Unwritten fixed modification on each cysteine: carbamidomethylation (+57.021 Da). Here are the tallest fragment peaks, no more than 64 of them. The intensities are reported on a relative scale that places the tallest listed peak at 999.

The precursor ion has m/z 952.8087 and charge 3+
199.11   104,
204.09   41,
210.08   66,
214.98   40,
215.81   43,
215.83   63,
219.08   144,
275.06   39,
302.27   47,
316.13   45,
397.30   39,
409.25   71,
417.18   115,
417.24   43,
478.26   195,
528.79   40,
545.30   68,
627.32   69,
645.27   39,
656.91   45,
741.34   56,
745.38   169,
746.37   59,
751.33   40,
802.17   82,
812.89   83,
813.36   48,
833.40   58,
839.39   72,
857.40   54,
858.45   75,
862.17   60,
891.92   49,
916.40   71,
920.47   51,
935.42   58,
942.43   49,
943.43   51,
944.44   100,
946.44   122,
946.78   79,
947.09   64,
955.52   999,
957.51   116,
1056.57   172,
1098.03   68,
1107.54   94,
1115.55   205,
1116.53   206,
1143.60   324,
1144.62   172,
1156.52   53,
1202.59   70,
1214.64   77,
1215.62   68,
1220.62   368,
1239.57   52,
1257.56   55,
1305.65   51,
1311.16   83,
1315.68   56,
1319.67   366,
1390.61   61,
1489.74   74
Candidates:
  M[+15.9949]APTPIPTRSPSDSSTASTPIAEQIER (prob. 99%)
Mods: oxidation on M1
Elemental formula: C119H198N34O45S
Precursor error: +2.5 ppm
Matched intensity: 61%
Backbone bonds with an ion: 13 of 26
Protein match: Drebrin (Dbn1, Q9QXS6)
Species: Mus musculus
Residues whose order the peaks leave open: M1-A2, P5-I6, P7-D13, P20-I21, A22-E23, I25-R27
Peak identities:
- y3 +IER, 417.24
- y4 +Q, 545.30
- y6 +AE, 745.38
- y8 +PI, 955.52
- y8++, 478.26
- y9 +T, 1056.57
- y9++, 528.79
- y10 +S, 1143.60
- y11 +A, 1214.64
- y12 +T, 1315.68
- y14 +SS, 1489.74
- y21++, 1115.55
- y23++ +PI, 1220.62
- y25++ +PT, 1319.67
- b2 +M[+15.9949]A, 219.08
- b3 +P, 316.13
- b4 +T, 417.18
- b6 +PI, 627.32
- b17++, 857.40
- y25-NH3++, 1311.16
- b16-H2O++, 812.89
- b16-NH3++, 813.36
- b18-H2O++, 891.92
- b19-H2O++, 942.43
- int. PT, 199.11
- int. PTPI, 409.25

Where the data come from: The sample analysed here came from Mus musculus. Digestion of the proteins employed trypsin. Measured on Q Exactive HF (HCD).